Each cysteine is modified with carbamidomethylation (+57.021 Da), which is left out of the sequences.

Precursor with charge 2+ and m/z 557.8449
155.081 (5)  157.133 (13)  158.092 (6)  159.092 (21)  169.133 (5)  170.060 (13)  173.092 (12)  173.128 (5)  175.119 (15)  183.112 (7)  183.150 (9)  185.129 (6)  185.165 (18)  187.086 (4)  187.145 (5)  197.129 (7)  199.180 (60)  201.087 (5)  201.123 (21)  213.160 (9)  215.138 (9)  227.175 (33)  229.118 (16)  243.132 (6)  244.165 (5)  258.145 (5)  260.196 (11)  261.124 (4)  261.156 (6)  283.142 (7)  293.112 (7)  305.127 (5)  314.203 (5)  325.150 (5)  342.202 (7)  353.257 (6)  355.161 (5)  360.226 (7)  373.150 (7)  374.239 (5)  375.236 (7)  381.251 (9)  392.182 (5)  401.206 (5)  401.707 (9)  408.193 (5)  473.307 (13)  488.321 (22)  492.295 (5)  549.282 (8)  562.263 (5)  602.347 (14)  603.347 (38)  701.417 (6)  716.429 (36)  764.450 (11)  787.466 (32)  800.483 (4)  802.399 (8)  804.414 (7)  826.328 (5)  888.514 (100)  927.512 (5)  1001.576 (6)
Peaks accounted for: 155.081 (int(TA-18)); 157.133 (int(AI-28)); 158.092 (y1-17); 173.092 (int(TA)); 173.128 (int(LS-28)); 175.119 (y1); 183.112 (int(LS-18)); 185.129 (int(AI)); 187.145 (int(LT-28)); 197.129 (int(LT-18)); 199.180 (a2); 201.123 (int(LS)); 215.138 (int(LT)); 227.175 (b2); 229.118 (int(ID)); 342.202 (int(IDL)); 375.236 (y3); 381.251 (b4-18); 401.206 (int(TAID)); 488.321 (y4); 492.295 (y9-18^2); 603.347 (y5); 716.429 (y6); 787.466 (y7); 888.514 (y8)
Likeliest peptide: LLTAIDLLSR
Certainty: 99%
Modified residues: none
Calculated monoisotopic mass: 1113.6758 Da
Bonds covered: 7 of 9
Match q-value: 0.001
Protein: ADP-ribosylglycohydrolase (draG, O66816)
Position in protein: 108-117
Observed mass: 1113.675 Da
Specificity: one end was not made by the enzyme
Order not fixed by the main ion series: L8-S9

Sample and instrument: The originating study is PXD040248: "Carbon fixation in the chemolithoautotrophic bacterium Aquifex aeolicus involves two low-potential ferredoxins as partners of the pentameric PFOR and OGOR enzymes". Derived from Aquifex aeolicus. Recorded for this sample: strain: VF5; material: cells; medium: SME mineral medium with thiosulfate under H2/CO2; time: late exponential phase; extract: total protein extract (5% SDS), S-Trap digestion. enzyme=trypsin. The measurements used Q Exactive as the mass spectrometer and HCD for fragmentation.